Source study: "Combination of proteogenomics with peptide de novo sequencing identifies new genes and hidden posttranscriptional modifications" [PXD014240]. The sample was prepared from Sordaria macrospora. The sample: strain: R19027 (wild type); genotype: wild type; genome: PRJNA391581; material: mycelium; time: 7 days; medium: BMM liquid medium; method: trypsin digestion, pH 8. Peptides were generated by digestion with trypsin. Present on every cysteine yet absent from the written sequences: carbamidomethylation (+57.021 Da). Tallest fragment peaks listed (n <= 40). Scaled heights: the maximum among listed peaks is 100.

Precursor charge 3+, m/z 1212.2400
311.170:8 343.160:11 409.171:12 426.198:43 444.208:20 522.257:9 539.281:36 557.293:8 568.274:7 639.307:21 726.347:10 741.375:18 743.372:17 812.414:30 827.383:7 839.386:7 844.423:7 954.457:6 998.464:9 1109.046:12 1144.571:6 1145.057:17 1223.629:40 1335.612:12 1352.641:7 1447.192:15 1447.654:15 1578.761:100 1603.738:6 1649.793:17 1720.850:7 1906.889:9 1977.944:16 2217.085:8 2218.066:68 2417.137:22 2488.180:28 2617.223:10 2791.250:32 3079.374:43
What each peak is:
- y7, 741.375
- y8 +A, 812.414
- y10 +AD, 998.464
- y12 +PK, 1223.629
- y15 +PEE, 1578.761
- y16 +A, 1649.793
- y17 +A, 1720.850
- y19 +GE, 1906.889
- y20 +A, 1977.944
- y23 +PAA, 2217.085
- y23^2+, 1109.046
- y24^2+ +A, 1144.571
- y25 +E, 2417.137
- y26 +A, 2488.180
- y27 +E, 2617.223
- y28^2+ +S, 1352.641
- y29 +S, 2791.250
- b3 +DNL, 343.160
- b4 +T, 444.208
- b5 +L, 557.293
- b6 +W, 743.372
- b7 +T, 844.423
- b29^2+, 1447.654
- b4-H2O, 426.198
- b5-H2O, 539.281
- b6-NH3, 726.347
- b7-NH3, 827.383
- APAA internal, 311.170
Potential peptides:
1. DNLTLWTSSEAEAPAAAGEAAPEEPKADAPAAEEPK - 99%
Calculated mass: 3633.6958 Da; Error: +0.6 ppm; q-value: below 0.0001; Protein: 14-3-3 domain-containing protein (SMACR_00625, A0A8S8ZRF9); Location: 225-260; Protein's organism: Sordaria macrospora; Precursor neutral mass: 3633.698 Da